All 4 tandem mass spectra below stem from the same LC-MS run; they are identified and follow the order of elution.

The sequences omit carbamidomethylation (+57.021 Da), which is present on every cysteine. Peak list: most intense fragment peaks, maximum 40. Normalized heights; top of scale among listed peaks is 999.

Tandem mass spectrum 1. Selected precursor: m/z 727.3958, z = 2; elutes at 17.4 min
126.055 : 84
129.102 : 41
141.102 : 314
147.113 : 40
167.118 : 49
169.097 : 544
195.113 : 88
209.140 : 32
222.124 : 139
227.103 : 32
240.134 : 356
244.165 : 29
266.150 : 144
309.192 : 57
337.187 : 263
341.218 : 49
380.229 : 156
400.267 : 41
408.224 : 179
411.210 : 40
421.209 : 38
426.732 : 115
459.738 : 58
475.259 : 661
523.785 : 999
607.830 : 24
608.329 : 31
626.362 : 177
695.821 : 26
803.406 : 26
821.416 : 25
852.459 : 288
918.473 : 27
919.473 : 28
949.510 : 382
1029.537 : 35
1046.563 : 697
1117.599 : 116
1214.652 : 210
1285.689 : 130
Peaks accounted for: y1 = 147.11, y2 = 244.17, y3 = 400.27, y5 = 626.36, y7 = 852.46, y7²⁺ = 426.73, y8 = 949.51, y8²⁺ = 475.26, y9 = 1046.56, y9²⁺ = 523.79, y10 = 1117.60, y11 = 1214.65, y11²⁺ = 607.83, y12 = 1285.69, b2 = 169.10, b3 = 240.13, b4 = 337.19, b5 = 408.22, y1-H2O = 129.10, y9-NH3 = 1029.54, b3-H2O = 222.12, a2 = 141.10, a4 = 309.19, a5 = 380.23, PP-CO internal = 167.12, PP internal = 195.11, PE internal = 227.10, PAP internal = 266.15, PPPE internal = 421.21, y11²⁺ iso1 = 608.33
Assignment: APAPAPPPEPERPK
Match probability: 99%
Mods: none | Monoisotopic mass: 1452.7725 Da | Measured neutral mass: 1452.777 Da

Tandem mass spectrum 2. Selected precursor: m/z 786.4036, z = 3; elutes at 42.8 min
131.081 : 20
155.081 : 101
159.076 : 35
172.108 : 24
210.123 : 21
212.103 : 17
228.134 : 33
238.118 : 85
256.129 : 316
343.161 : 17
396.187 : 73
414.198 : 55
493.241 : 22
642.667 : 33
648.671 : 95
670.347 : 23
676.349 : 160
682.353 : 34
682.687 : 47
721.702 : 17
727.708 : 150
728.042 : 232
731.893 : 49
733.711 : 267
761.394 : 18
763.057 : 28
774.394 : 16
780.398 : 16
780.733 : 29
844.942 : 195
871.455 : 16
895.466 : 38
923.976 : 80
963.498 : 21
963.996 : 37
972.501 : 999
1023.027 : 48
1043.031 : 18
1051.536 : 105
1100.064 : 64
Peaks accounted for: y7 = 761.39, y13²⁺ = 731.89, y15²⁺ = 844.94, y16²⁺ = 895.47, y17²⁺ = 923.98, y18²⁺ = 972.50, y19²⁺ = 1023.03, y20²⁺ = 1051.54, y21²⁺ = 1100.06, y21³⁺ = 733.71, b2 = 159.08, b3 = 256.13, b5 = 414.20, y18-H2O²⁺ = 963.50, y18-NH3²⁺ = 964.00, y20-NH3²⁺ = 1043.03, b3-H2O = 238.12, b5-H2O = 396.19, b6-H2O = 493.24, a2 = 131.08, a3 = 228.13, prec-H2O³⁺ = 780.40, prec-NH3³⁺ = 780.73, PG internal = 155.08, SPGT internal = 343.16
Assignment: ASPGTPGTPELRPTFSPAFSRPS
Match probability: 90%
Mods: none | Monoisotopic mass: 2356.1812 Da | Measured neutral mass: 2356.189 Da

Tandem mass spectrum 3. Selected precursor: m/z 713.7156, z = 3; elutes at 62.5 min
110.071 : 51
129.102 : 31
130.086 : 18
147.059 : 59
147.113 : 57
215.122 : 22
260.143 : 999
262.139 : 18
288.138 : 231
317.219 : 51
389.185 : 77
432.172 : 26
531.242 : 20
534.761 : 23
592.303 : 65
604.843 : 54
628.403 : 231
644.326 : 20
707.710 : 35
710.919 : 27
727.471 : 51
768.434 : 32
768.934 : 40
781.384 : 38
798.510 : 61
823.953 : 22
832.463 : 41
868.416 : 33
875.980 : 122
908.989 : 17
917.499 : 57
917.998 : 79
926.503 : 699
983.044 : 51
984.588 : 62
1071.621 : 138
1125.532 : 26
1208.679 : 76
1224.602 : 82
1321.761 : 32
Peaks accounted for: y1 = 147.11, y3 = 317.22, y6 = 628.40, y7 = 727.47, y8 = 798.51, y9 = 984.59, y10 = 1071.62, y11 = 1208.68, y11²⁺ = 604.84, y12 = 1321.76, y13²⁺ = 710.92, y14²⁺ = 768.43, y15²⁺ = 832.46, y16²⁺ = 875.98, y17²⁺ = 926.50, y18²⁺ = 983.04, b2 = 288.14, b3 = 389.19, b9²⁺ = 534.76, y1-H2O = 129.10, y1-NH3 = 130.09, y15-NH3²⁺ = 823.95, y17-H2O²⁺ = 917.50, a1 = 147.06, a2 = 260.14, prec-H2O³⁺ = 707.71, TSQD internal = 432.17, immonium H = 110.07, y14²⁺ iso1 = 768.93, y17-H2O²⁺ iso1 = 918.00
Assignment: [+43.0058]-MITSQDVLHSWAVPTLGLK
Match probability: 99%
Mods: carbamylation on the N-terminus | Monoisotopic mass: 2138.1194 Da | Measured neutral mass: 2138.125 Da

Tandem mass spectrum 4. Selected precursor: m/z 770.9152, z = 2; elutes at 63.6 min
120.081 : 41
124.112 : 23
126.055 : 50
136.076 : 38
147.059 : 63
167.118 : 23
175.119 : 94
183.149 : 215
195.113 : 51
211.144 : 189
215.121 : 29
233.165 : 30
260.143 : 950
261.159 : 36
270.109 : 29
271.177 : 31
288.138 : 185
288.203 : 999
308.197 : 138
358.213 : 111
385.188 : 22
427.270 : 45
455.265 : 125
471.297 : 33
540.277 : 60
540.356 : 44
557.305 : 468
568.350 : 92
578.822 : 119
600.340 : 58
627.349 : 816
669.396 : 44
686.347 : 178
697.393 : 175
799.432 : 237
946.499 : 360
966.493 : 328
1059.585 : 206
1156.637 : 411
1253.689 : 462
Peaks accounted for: y1 = 175.12, y2 = 288.20, y5 = 557.31, y6 = 686.35, y7 = 799.43, y8 = 946.50, y9 = 1059.59, y10 = 1156.64, y10²⁺ = 578.82, y11 = 1253.69, y11²⁺ = 627.35, b2 = 288.14, b3 = 385.19, y2-NH3 = 271.18, y5-NH3 = 540.28, a1 = 147.06, a2 = 260.14, PP-CO internal = 167.12, LP-CO internal = 183.15, PP internal = 195.11, LP internal = 211.14, LF-CO internal = 233.17, LF internal = 261.16, PGD internal = 270.11, LPP internal = 308.20, PLF internal = 358.21, PPLF internal = 455.27, PLFL internal = 471.30, PPLFL internal = 568.35, PLFLE internal = 600.34, PPLFLE internal = 697.39, immonium F = 120.08
Assignment: [+43.0058]-MLPPLFLEPGDLR
Match probability: 99%
Mods: carbamylation on the N-terminus | Monoisotopic mass: 1539.8119 Da | Measured neutral mass: 1539.816 Da

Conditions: Organism of origin: Homo sapiens. Sample details: clinical group: histologically normal; time: adult; material: heart; extract: SDS-PAGE gel protein fractionation; method: gel fractionation, LTQ Orbitrap Velos; fraction: 21. Precursor fragmentation: HCD.